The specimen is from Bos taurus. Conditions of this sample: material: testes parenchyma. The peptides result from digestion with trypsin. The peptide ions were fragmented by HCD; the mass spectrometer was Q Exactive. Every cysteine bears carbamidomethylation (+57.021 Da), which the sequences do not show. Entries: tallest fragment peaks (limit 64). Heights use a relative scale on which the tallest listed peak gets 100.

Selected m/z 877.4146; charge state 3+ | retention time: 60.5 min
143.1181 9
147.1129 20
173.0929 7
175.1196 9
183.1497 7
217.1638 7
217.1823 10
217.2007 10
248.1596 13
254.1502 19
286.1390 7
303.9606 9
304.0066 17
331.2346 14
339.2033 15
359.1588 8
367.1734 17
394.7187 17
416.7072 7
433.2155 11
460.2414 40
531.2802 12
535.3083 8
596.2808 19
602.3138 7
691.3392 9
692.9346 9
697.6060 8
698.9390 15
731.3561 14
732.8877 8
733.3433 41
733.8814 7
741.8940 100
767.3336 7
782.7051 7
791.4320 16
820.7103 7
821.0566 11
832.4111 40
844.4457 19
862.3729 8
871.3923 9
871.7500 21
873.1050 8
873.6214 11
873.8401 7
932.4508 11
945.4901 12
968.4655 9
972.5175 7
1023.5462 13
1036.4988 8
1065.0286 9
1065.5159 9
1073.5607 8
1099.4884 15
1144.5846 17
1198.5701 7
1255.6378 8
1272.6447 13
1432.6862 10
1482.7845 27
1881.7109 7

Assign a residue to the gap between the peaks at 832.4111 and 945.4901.
Delta = 113.0790; match: leucine or isoleucine (L/I) (residue mass 113.0841).

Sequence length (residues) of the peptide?
The peptide has 24 residues.

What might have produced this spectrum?
GIDSEGHAANFVETEQIVHYNGSR [firm, 99%]

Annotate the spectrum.
y1 +R at 175.1196; y4 +NGS at 433.2155; y5 +Y at 596.2808; y6 +H at 733.3433; y6^2 at 367.1734; y7 +V at 832.4111; y7^2 at 416.7072; y8 +I at 945.4901; y9 +Q at 1073.5607; y12 +ETE at 1432.6862; y16^2 at 932.4508; y18^2 +HA at 1036.4988; y19^2 +G at 1065.0286; y22^3 +DSE at 820.7103; b3 +GID at 286.1390; b8 at 767.3336; b11 +ANF at 1099.4884; b12 +V at 1198.5701; a2 at 143.1181; prec-17^3 at 871.7500; TEQ internal at 359.1588